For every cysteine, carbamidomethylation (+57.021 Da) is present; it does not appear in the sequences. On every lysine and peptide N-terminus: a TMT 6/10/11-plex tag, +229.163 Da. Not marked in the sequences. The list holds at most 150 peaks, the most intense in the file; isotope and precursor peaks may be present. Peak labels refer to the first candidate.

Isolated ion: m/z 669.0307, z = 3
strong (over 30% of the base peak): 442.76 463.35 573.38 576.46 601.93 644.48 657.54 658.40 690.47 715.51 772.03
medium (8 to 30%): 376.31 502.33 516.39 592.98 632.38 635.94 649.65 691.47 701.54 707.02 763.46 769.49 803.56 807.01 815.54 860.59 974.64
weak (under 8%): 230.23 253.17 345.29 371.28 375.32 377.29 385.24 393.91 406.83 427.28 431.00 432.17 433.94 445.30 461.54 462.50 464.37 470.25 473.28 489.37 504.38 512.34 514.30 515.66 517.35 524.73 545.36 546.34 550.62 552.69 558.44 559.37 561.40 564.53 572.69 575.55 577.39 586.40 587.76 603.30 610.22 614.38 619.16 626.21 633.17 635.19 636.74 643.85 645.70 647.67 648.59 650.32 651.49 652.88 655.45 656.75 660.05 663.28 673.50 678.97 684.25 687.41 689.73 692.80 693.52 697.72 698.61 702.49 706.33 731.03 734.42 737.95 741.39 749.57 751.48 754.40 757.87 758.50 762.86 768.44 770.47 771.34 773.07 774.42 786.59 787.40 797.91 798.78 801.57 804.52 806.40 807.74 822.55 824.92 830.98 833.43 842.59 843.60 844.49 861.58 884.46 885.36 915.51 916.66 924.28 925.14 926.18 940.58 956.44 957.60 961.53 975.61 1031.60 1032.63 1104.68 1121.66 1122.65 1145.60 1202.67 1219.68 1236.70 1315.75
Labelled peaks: y1 +K 376.31, y2 +S 463.35, y3 +L 576.46, y4 +N 690.47, y5 +L 803.56, y6 +G 860.59, y7 +N 974.64, y8 +F 1121.66, y9 +D 1236.70, y13^2+ 830.98, b1 +D 345.29, b3 +SL 545.36, b4 +S 632.38, b5 +H 769.49, b5^2+ 385.24, b6 +D 884.46, b6^2+ 442.76, b7 +F 1031.60, b7^2+ 516.39, b8^2+ +N 573.38, b9^2+ +G 601.93, b10^2+ +L 658.40, b11^2+ +N 715.51, b12^2+ +L 772.03, b13^2+ +S 815.54, y3-H2O 558.44, y3-NH3 559.37, y4-NH3 673.50, y6-NH3 843.60, y7-NH3 957.60, y8-NH3 1104.68, b4-H2O 614.38, b9-H2O^2+ 592.98, b10-H2O^2+ 649.65, b11-H2O^2+ 706.33, b13-H2O^2+ 806.40, y1 iso1 377.29, y2 iso1 464.37, b3 iso1 546.34, y3 iso1 577.39, y4 iso1 691.47, b5 iso1 770.47, y5 iso1 804.52, y6-NH3 iso1 844.49, y6 iso1 861.58, b6 iso1 885.36, y7 iso1 975.61, b7 iso1 1032.63, y8 iso1 1122.65
Best candidate: DSLSHDFNGLNLSK
Confidence in the match: 99%
Formula: C82[13C]8H143N21[15N]2O28
Calculated monoisotopic mass: 2004.0682 Da
Explained intensity: 72%
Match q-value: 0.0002
Protein match: Regulator of nonsense transcripts 2 (UPF2, Q9HAU5)
Protein positions: 187-200
Species: Homo sapiens
Stretches of unproven order: S2-L3

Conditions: In terms of species, the sample is from Homo sapiens. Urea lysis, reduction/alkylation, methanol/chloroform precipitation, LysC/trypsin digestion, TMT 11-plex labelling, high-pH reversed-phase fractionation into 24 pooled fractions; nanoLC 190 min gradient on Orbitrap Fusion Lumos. Sample conditions: run type: fraction series; strain: Jurkat; material: cells; health: T-cell acute lymphoblastic leukemia cell line; time: 4 hours; tmt channels: vehicle (DMSO) x3, ALV1 1 µM, ALV2 1 µM; fraction: 24. Proteolytic enzyme: trypsin. For these measurements the instrument was Orbitrap Fusion Lumos and fragmentation was done by CID. MS2 resolution: low (0.5 m/z tolerance).